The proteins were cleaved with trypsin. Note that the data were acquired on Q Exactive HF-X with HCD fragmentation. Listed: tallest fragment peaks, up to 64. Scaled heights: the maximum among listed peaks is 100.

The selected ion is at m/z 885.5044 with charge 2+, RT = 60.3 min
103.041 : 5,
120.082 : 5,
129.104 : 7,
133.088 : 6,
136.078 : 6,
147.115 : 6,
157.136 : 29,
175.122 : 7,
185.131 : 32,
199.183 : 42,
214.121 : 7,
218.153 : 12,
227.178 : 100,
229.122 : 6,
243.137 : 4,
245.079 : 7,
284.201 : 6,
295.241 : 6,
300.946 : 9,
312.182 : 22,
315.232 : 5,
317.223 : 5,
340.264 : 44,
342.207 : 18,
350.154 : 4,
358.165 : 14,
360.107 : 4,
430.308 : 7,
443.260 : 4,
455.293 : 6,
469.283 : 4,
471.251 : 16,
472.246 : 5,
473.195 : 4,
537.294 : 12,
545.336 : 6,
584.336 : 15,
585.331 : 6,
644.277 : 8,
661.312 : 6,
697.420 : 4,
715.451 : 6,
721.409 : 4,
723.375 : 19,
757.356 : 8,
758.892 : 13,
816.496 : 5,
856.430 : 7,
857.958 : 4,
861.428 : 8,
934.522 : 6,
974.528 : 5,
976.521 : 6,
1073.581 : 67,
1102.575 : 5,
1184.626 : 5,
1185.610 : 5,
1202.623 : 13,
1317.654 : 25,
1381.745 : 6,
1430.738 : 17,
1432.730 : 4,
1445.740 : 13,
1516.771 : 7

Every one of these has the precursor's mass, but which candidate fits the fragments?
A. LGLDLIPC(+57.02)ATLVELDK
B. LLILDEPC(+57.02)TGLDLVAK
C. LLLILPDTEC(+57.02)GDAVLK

It is B, LLILDEPC(+57.02)TGLDLVAK. Matched ions (b and y): 2 for A, 15 for B and 7 for C.

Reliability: firm, 99%
Peaks accounted for: 147.115 (y1) | 218.153 (y2) | 317.223 (y3) | 430.308 (y4) | 545.336 (y5) | 715.451 (y7) | 816.496 (y8) | 976.521 (y9) | 1073.581 (y10) | 537.294 (y10²⁺) | 1202.623 (y11) | 1317.654 (y12) | 1430.738 (y13) | 227.178 (b2) | 340.264 (b3) | 697.420 (b6) | 129.104 (y1-H2O) | 199.183 (a2) | 229.122 (internal LD) | 245.079 (internal DE) | 342.207 (internal ILD) | 358.165 (internal LDE) | 455.293 (internal LILD) | 471.251 (internal ILDE) | 644.277 (internal PC(+57.02)TGLD)
Likely also present: AIVNADDEIVVAPVM(+15.99)QLSLSFDHR/3 at m/z 885.80, with 175.122 (y1) | 185.131 (b2) | 284.201 (b3) | 312.182 (y2) | 469.283 (b5) | 661.312 (y5) | 861.428 (y7) | 1102.575 (y9) | 1445.740 (y12) | 1516.771 (y13)